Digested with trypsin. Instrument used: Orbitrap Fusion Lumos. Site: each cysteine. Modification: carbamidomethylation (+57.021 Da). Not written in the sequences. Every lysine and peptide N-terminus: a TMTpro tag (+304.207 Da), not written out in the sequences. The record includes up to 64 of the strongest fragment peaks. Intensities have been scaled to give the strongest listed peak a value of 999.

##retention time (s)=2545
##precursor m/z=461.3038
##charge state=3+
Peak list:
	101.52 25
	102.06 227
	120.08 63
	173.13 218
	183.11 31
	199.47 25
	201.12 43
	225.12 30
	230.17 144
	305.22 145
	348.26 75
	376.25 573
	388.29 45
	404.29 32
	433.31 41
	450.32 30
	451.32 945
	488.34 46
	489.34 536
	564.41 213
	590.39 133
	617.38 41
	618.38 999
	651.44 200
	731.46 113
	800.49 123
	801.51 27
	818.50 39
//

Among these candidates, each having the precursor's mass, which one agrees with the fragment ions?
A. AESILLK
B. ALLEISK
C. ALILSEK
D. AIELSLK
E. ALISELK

Select D (AIELSLK).

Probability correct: 98%
Interpreted peaks: 102.06 Imm-E, 173.13 internal-LS-CO, 183.11 internal-LS-H2O, 201.12 internal-LS, 305.22 cleaved tag, 348.26 a1, 376.25 b1, 433.31 y1-H2O, 451.32 y1, 489.34 b2, 564.41 y2, 590.39 a3, 618.38 b3, 651.44 y3, 731.46 b4, 800.49 b5-H2O, 818.50 b5